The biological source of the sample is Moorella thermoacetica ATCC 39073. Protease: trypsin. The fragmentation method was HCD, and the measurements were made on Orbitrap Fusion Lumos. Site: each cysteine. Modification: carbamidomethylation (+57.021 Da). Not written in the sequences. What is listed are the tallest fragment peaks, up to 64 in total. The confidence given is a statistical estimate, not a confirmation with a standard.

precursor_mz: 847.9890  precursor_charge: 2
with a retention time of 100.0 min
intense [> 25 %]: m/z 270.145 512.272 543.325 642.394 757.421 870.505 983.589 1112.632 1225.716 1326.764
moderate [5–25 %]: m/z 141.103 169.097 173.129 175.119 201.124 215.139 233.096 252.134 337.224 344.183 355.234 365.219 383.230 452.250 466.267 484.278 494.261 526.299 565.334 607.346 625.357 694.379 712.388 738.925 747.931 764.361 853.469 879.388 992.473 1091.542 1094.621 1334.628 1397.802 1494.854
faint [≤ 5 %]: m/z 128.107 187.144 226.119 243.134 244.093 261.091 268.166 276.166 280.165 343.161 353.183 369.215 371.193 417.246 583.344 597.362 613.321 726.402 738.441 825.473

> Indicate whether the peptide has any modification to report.
Negative.

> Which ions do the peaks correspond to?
{"175.119": "y1 +R", "276.166": "y2 +T", "543.325": "y5 +PGL", "642.394": "y6 +V", "757.421": "y7 +D", "870.505": "y8 +I", "983.589": "y9 +I", "1112.632": "y10 +E", "1225.716": "y11 +L", "1326.764": "y12 +T", "1397.802": "y13 +A", "1494.854": "y14 +P", "747.931": "y14++", "201.124": "b2 +VT", "369.215": "b4 +PA", "583.344": "b6 +TL", "712.388": "b7 +E", "825.473": "b8 +I", "526.299": "y5-NH3", "1094.621": "y10-H2O", "738.925": "y14-H2O++", "280.165": "b3-H2O", "452.250": "b5-H2O", "565.334": "b6-H2O", "694.379": "b7-H2O", "173.129": "a2", "141.103": "internal PA-CO", "169.097": "internal PA", "187.144": "internal TL-CO", "215.139": "internal TL", "243.134": "internal LE", "252.134": "internal TPA-H2O", "268.166": "internal PGL", "270.145": "internal TPA", "344.183": "internal TLE", "371.193": "internal TPAT", "383.230": "internal PATL", "512.272": "internal PATLE", "625.357": "internal PATLEI"}

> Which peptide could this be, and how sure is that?
#1 VTPATLEIIDVPGLTR: 99%
Further peaks fit a co-eluting peptide: EMVDQVLDTMDLER, charge 2, m/z 847.39; its peaks: b2 261.091, y3 417.246, y6 764.361, y7 879.388, y8 992.473, y9 1091.542, y11 1334.628